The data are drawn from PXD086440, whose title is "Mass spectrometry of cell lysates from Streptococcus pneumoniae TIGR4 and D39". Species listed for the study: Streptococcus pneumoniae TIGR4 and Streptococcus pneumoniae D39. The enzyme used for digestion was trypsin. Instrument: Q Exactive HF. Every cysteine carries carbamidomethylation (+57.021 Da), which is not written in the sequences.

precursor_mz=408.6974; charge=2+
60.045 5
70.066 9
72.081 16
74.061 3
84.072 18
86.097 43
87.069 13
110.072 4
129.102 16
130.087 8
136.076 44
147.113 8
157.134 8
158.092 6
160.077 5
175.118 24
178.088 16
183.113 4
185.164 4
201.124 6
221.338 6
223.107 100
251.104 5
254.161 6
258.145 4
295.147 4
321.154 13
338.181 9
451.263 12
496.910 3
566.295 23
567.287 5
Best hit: SYFGQSK - 70%; else something unlisted - 30%
Observed mass: 815.380 Da
Ions assigned:
ion	m/z
a1	60.05
y1-H2O	129.10
y1-NH3	130.09
imm. Y	136.08
y1	147.11
a2	223.11
b2	251.10
y5	566.30